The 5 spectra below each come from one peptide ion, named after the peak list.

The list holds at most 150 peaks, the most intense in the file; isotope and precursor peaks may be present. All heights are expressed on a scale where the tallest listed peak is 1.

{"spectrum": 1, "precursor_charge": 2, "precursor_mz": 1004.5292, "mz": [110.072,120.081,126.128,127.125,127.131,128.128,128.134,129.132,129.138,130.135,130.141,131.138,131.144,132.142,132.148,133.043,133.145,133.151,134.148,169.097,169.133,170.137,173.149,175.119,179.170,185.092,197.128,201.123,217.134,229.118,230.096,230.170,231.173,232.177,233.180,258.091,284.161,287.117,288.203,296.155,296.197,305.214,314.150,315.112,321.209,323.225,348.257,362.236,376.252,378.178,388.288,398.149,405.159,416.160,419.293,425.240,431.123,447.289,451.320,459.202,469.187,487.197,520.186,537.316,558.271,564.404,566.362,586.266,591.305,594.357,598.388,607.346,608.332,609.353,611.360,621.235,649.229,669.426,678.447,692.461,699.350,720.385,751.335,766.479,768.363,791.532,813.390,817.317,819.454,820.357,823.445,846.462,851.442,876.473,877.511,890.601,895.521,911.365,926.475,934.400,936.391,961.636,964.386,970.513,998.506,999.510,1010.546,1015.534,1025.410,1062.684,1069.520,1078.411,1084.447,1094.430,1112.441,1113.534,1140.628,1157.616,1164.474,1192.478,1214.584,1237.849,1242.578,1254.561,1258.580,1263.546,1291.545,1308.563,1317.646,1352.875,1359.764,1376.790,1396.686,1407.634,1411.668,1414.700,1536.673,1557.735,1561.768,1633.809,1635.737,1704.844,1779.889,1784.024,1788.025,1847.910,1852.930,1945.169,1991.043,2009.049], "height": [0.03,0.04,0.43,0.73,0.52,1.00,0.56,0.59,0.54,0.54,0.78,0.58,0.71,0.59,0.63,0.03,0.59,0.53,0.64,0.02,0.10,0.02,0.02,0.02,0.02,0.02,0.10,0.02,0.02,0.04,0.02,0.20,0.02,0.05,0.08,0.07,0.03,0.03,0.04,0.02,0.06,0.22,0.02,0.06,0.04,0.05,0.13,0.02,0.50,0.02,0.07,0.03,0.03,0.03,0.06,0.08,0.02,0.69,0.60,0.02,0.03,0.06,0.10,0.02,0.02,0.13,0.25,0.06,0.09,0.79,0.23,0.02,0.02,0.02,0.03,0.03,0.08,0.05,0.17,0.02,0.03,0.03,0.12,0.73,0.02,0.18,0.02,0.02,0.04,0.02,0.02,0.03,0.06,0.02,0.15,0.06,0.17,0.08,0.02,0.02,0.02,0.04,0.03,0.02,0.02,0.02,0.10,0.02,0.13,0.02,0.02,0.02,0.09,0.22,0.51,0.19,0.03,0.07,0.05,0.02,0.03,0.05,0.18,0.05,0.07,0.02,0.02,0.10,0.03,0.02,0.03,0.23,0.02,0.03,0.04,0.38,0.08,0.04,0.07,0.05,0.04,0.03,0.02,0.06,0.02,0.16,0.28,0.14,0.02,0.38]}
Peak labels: 451.32 = y_1 +K(tmtpro); 598.39 = y_2 +F; 669.43 = y_3 +A; 766.48 = y_4 +P; 895.52 = y_5 +E; 1010.55 = y_6 +D; 1157.62 = y_7 +F; 1317.65 = y_8 +C(cam); 1414.70 = y_9 +P; 1561.77 = y_10 +F; 376.25 = b_1 +(tmtpro)-A; 447.29 = b_2 +A; 594.36 = b_3 +F; 851.44 = b_5 +PC(cam); 998.51 = b_6 +F; 1113.53 = b_7 +D; 1242.58 = b_8 +E; 1557.74 = b_11 +PAF; 877.51 = y_5-H2O; 1396.69 = y_9-H2O; 348.26 = a_1; 419.29 = a_2; 566.36 = a_3; 823.45 = a_5; 970.51 = a_6; 1214.58 = a_8; 169.10 = int. PA; 230.10 = int. PC(cam)-CO; 258.09 = int. PC(cam); 405.16 = int. FPC(cam); 520.19 = int. PC(cam)FD; 649.23 = int. PC(cam)FDE; 120.08 = Imm-F; 133.04 = Imm-C(cam); 305.21 = whole tag; 126.13 = reporter; 127.13 = reporter; 127.13 = reporter; 128.13 = reporter; 128.13 = reporter; 129.13 = reporter; 129.14 = reporter; 130.14 = reporter; 130.14 = reporter; 131.14 = reporter; 131.14 = reporter; 132.14 = reporter; 132.15 = reporter; 133.15 = reporter; 133.15 = reporter; 134.15 = reporter; 999.51 = b_6 isotope
Proposed sequence: (tmtpro)-AAFPC(cam)FDEPAFK(tmtpro) (confidence 99%)
Precursor error: +0.9 ppm; Cleavages seen: 11 of 11; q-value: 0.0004

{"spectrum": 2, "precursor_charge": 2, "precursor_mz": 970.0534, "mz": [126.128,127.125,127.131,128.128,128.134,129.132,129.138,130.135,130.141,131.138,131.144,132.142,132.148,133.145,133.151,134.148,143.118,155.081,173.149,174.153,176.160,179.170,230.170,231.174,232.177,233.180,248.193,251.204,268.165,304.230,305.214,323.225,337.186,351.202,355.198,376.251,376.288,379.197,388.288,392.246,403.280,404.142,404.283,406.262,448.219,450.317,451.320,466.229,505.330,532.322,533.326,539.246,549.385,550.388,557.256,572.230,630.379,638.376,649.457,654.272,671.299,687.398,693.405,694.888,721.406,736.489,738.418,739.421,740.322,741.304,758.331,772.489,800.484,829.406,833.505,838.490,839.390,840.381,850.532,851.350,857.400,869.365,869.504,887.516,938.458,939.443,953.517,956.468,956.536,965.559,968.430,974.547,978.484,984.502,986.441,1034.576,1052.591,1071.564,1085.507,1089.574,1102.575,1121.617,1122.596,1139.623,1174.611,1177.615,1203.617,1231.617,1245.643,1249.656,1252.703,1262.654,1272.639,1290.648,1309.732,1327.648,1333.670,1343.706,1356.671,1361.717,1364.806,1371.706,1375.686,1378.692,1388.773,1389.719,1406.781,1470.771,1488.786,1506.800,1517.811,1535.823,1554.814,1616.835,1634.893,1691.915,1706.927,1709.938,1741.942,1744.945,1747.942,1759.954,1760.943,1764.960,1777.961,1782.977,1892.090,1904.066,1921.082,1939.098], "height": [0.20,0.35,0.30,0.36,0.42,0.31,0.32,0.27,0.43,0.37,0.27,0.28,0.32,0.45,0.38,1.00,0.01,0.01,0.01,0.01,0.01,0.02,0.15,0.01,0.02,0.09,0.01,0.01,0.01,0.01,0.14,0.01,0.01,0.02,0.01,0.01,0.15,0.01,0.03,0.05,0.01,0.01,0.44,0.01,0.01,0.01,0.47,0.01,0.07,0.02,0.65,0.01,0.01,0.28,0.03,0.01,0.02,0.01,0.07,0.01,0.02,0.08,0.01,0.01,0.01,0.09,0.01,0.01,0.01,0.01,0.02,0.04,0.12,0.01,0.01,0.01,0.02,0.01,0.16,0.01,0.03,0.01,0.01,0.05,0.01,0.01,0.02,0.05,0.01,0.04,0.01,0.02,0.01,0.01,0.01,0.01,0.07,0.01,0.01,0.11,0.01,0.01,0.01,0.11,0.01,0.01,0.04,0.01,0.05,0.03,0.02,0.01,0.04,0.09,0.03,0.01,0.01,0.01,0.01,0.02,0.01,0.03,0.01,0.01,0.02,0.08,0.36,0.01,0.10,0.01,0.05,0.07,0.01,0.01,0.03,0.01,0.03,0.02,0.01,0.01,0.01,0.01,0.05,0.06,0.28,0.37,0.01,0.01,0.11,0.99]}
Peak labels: 451.32 = y_1 +K(tmtpro); 550.39 = y_2 +V; 649.46 = y_3 +V; 736.49 = y_4 +S; 850.53 = y_5 +N; 965.56 = y_6 +D; 1052.59 = y_7 +S; 1139.62 = y_8 +S; 1252.70 = y_9 +L; 1309.73 = y_10 +G; 1406.78 = y_11 +P; 1535.82 = y_12 +E; 404.28 = b_1 +(tmtpro)-V; 533.33 = b_2 +E; 630.38 = b_3 +P; 687.40 = b_4 +G; 800.48 = b_5 +L; 887.52 = b_6 +S; 974.55 = b_7 +S; 1089.57 = b_8 +D; 1203.62 = b_9 +N; 1290.65 = b_10 +S; 1389.72 = b_11 +V; 1488.79 = b_12 +V; 833.51 = y_5-NH3; 1034.58 = y_7-H2O; 1121.62 = y_8-H2O; 1122.60 = y_8-NH3; 1388.77 = y_11-H2O; 694.89 = y_11-H2O^2; 1517.81 = y_12-H2O; 869.50 = b_6-H2O; 956.54 = b_7-H2O; 1071.56 = b_8-H2O; 1272.64 = b_10-H2O; 1371.71 = b_11-H2O; 1470.77 = b_12-H2O; 376.29 = a_1; 505.33 = a_2; 772.49 = a_5; 1262.65 = a_10; 1361.72 = a_11; 1939.10 = precursor; 155.08 = int. PG; 268.17 = int. PGL; 355.20 = int. PGLS; 404.14 = int. SSDN; 557.26 = int. PGLSSD; 305.21 = whole tag; 126.13 = reporter; 127.13 = reporter; 127.13 = reporter; 128.13 = reporter; 128.13 = reporter; 129.13 = reporter; 129.14 = reporter; 130.14 = reporter; 130.14 = reporter; 131.14 = reporter; 131.14 = reporter; 132.14 = reporter; 132.15 = reporter; 133.15 = reporter; 133.15 = reporter; 134.15 = reporter
Proposed sequence: (tmtpro)-VEPGLSSDNSVVK(tmtpro) (confidence 99%)
Precursor error: +0.2 ppm; Cleavages seen: 12 of 12; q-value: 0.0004

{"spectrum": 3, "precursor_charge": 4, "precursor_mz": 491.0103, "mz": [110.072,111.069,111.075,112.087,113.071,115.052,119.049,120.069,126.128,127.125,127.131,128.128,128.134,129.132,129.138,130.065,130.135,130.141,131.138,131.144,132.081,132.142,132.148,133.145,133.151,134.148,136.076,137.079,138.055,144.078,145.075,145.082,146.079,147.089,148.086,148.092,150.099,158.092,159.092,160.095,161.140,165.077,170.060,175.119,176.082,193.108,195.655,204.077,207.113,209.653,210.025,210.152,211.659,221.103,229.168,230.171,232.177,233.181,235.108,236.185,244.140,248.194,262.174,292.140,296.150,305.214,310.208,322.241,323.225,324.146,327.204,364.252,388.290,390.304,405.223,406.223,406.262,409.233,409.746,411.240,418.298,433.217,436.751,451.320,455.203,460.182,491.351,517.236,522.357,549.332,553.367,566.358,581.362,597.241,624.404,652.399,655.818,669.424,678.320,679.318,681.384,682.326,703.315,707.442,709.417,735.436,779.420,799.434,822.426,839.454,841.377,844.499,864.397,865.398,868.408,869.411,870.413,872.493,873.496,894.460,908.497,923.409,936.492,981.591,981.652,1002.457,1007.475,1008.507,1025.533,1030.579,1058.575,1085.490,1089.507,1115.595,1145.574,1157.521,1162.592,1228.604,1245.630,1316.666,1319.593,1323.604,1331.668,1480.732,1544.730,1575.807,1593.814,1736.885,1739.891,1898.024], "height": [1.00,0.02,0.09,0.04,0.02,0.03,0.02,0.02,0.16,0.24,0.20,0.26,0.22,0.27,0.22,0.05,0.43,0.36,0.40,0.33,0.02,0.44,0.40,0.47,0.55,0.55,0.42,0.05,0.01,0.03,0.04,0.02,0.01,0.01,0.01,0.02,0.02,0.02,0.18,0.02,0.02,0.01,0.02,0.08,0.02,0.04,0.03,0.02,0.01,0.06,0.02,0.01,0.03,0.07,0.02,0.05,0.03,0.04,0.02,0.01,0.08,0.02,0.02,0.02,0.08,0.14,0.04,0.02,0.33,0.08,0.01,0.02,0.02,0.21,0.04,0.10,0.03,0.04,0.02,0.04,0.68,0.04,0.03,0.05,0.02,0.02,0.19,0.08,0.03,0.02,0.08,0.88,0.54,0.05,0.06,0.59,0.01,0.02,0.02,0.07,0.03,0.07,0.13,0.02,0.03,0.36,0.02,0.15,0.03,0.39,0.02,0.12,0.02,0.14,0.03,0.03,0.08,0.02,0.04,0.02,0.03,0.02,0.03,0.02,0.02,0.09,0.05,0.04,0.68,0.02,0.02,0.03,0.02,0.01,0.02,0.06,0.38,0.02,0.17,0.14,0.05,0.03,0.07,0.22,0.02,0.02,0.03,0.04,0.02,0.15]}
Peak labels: 451.32 = y_1 +K(tmtpro); 1162.59 = y_6; 418.30 = b_1 +(tmtpro)-I; 799.43 = b_4 +MSY; 1145.57 = y_6-NH3; 390.30 = a_1; 136.08 = Imm-Y; 305.21 = whole tag; 126.13 = reporter; 127.13 = reporter; 127.13 = reporter; 128.13 = reporter; 128.13 = reporter; 129.13 = reporter; 129.14 = reporter; 130.14 = reporter; 130.14 = reporter; 131.14 = reporter; 131.14 = reporter; 132.14 = reporter; 132.15 = reporter; 133.15 = reporter; 133.15 = reporter; 134.15 = reporter; 137.08 = Imm-Y isotope
Proposed sequence: (tmtpro)-IMSYM(ox)YQLC(cam)K(tmtpro) (confidence 90%)
Precursor error: +0.2 ppm; Cleavages seen: 3 of 9; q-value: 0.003

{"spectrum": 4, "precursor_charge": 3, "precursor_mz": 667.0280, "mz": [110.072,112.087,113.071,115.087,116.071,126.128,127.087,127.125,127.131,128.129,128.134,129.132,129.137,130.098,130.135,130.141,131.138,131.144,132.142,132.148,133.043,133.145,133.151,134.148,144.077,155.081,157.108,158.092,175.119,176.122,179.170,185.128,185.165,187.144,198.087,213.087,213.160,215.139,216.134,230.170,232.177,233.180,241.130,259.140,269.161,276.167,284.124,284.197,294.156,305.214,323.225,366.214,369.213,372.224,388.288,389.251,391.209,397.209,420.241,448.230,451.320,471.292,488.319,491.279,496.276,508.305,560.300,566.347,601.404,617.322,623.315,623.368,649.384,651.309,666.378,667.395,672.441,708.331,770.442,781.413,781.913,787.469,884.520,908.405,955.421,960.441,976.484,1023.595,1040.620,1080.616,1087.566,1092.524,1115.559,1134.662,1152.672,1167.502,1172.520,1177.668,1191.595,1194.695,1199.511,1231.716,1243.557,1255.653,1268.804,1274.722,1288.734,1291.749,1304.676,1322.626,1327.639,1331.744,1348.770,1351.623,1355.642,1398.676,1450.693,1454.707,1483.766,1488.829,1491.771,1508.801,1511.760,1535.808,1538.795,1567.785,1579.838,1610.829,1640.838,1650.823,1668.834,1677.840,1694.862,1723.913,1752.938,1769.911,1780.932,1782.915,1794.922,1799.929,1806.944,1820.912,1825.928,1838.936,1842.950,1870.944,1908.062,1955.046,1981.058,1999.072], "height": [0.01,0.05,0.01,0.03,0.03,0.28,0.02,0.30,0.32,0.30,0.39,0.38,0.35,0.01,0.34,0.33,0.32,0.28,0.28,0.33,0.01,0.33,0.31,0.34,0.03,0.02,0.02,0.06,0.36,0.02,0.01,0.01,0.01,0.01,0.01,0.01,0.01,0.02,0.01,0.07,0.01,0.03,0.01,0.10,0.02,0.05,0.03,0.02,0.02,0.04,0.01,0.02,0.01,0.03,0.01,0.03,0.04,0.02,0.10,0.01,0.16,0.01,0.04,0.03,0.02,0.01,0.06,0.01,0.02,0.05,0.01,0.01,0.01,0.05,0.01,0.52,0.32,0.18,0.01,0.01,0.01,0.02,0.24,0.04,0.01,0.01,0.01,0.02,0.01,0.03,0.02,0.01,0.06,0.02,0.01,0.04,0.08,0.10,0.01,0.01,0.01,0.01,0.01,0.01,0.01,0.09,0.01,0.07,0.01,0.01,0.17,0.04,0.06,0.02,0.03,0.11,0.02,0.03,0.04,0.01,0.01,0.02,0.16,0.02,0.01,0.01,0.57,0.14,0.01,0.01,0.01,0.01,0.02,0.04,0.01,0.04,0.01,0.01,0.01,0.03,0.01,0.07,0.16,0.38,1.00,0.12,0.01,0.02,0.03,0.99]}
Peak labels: 175.12 = y_1 +R; 276.17 = y_2 +T; 389.25 = y_3 +I; 488.32 = y_4 +V; 601.40 = y_5 +I; 672.44 = y_6 +A; 787.47 = y_7 +D; 884.52 = y_8 +P; 1040.62 = y_9 +R; 1194.70 = y_11 +PG; 1291.75 = y_12 +P; 1348.77 = y_13 +G; 1508.80 = y_14 +C(cam); 1579.84 = y_15 +A; 420.24 = b_1 +(tmtpro)-D; 491.28 = b_2 +A; 651.31 = b_3 +C(cam); 708.33 = b_4 +G; 1115.56 = b_8; 1327.64 = b_10 +PD; 1398.68 = b_11 +A; 1511.76 = b_12 +I; 1610.83 = b_13 +V; 1723.91 = b_14 +I; 157.11 = y_1-H2O; 158.09 = y_1-NH3; 259.14 = y_2-NH3; 372.22 = y_3-NH3; 471.29 = y_4-NH3; 770.44 = y_7-NH3; 1023.60 = y_9-NH3; 1080.62 = y_10-NH3; 1177.67 = y_11-NH3; 1274.72 = y_12-NH3; 1331.74 = y_13-NH3; 1491.77 = y_14-NH3; 781.41 = y_15-H2O^2; 781.91 = y_15-NH3^2; 1806.94 = b_15-H2O; 623.32 = a_3; 1087.57 = a_8; 1483.77 = a_12; 1999.07 = precursor; 127.09 = int. GP-CO; 155.08 = int. GP; 185.13 = int. AI; 185.17 = int. IV-CO; 187.14 = int. IT-CO; 213.09 = int. PD; 213.16 = int. IV; 215.14 = int. IT; 284.12 = int. PDA; 284.20 = int. AIV; 397.21 = int. PDAI; 496.28 = int. PDAIV; 112.09 = Imm-R-NH3; 133.04 = Imm-C(cam); 305.21 = whole tag; 126.13 = reporter; 127.13 = reporter; 127.13 = reporter; 128.13 = reporter; 128.13 = reporter; 129.13 = reporter; 129.14 = reporter; 130.14 = reporter; 130.14 = reporter; 131.14 = reporter; 131.14 = reporter; 132.14 = reporter; 132.15 = reporter; 133.15 = reporter; 133.15 = reporter; 134.15 = reporter; 176.12 = y_1 isotope
Proposed sequence: (tmtpro)-DAC(cam)GPPGRPDAIVITR (confidence 99%)
Precursor error: -1.0 ppm; Cleavages seen: 14 of 15; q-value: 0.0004

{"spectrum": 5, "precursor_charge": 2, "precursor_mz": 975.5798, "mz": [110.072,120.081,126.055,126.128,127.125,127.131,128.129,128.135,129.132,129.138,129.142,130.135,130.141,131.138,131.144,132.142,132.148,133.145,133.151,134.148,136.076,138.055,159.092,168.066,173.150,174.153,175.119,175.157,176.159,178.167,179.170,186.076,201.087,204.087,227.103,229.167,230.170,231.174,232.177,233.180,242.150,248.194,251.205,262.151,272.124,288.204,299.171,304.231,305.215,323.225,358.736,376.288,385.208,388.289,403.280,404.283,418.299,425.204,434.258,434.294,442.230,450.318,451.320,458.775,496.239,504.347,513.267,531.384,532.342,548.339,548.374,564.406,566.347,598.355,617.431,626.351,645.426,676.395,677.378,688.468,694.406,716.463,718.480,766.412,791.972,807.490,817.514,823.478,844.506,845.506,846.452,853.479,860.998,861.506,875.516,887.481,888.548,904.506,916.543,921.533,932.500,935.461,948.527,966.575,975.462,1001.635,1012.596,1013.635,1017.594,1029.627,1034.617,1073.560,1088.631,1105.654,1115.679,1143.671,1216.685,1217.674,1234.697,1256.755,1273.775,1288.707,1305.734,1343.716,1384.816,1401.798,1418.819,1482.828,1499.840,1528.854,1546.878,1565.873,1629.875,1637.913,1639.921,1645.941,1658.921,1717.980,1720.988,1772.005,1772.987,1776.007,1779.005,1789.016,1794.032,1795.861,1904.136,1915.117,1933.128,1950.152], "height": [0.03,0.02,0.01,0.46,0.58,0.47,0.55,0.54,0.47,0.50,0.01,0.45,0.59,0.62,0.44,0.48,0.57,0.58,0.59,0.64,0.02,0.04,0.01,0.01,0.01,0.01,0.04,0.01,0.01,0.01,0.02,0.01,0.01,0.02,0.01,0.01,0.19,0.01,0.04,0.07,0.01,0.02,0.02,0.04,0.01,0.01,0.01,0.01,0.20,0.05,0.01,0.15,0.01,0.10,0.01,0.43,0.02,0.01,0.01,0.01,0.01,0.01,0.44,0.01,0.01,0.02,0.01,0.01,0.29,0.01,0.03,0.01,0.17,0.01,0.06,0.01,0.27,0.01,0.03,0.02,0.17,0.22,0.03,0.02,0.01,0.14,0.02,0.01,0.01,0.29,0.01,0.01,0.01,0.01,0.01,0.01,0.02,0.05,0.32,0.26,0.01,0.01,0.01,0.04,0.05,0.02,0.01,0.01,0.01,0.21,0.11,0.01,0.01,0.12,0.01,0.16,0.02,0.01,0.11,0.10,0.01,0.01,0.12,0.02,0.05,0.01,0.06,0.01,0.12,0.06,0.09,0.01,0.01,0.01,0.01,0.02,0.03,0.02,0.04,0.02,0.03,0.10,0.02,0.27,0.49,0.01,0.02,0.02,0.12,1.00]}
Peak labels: 451.32 = y_1 +K(tmtpro); 566.35 = y_2 +D; 694.41 = y_3 +Q; 807.49 = y_4 +L; 921.53 = y_5 +N; 1034.62 = y_6 +I; 1105.65 = y_7 +A; 1234.70 = y_8 +E; 1305.73 = y_9 +A; 1418.82 = y_10 +L; 1546.88 = y_11 +Q; 404.28 = b_1 +(tmtpro)-V; 532.34 = b_2 +Q; 645.43 = b_3 +L; 716.46 = b_4 +A; 845.51 = b_5 +E; 916.54 = b_6 +A; 1029.63 = b_7 +I; 1143.67 = b_8 +N; 1256.76 = b_9 +L; 1384.82 = b_10 +Q; 1499.84 = b_11 +D; 434.29 = y_1-NH3; 548.34 = y_2-H2O; 676.40 = y_3-H2O; 677.38 = y_3-NH3; 904.51 = y_5-NH3; 1017.59 = y_6-NH3; 1088.63 = y_7-NH3; 1216.69 = y_8-H2O; 1288.71 = y_9-NH3; 1401.80 = y_10-NH3; 1528.85 = y_11-H2O; 1012.60 = b_7-NH3; 376.29 = a_1; 504.35 = a_2; 617.43 = a_3; 688.47 = a_4; 817.51 = a_5; 888.55 = a_6; 1001.64 = a_7; 1115.68 = a_8; 966.58 = precursor-H2O^2; 1950.15 = precursor; 201.09 = int. AE; 242.15 = int. QL; 272.12 = int. AEA; 299.17 = int. AIN; 385.21 = int. LAEA; 442.23 = int. QLAE; 305.22 = whole tag; 126.13 = reporter; 127.13 = reporter; 127.13 = reporter; 128.13 = reporter; 128.14 = reporter; 129.13 = reporter; 129.14 = reporter; 129.14 = reporter; 130.14 = reporter; 130.14 = reporter; 131.14 = reporter; 131.14 = reporter; 132.14 = reporter; 132.15 = reporter; 133.15 = reporter; 133.15 = reporter; 134.15 = reporter
Proposed sequence: (tmtpro)-VQLAEAINLQDK(tmtpro) (confidence 99%)
Precursor error: +0.4 ppm; Cleavages seen: 11 of 11; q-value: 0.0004

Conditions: Sample origin: Python bivittatus. Enzyme: trypsin. MS used: Q Exactive HF-X. These are deconvoluted peaks, so an ion of higher charge, the precursor included, can appear at its 1+ m/z.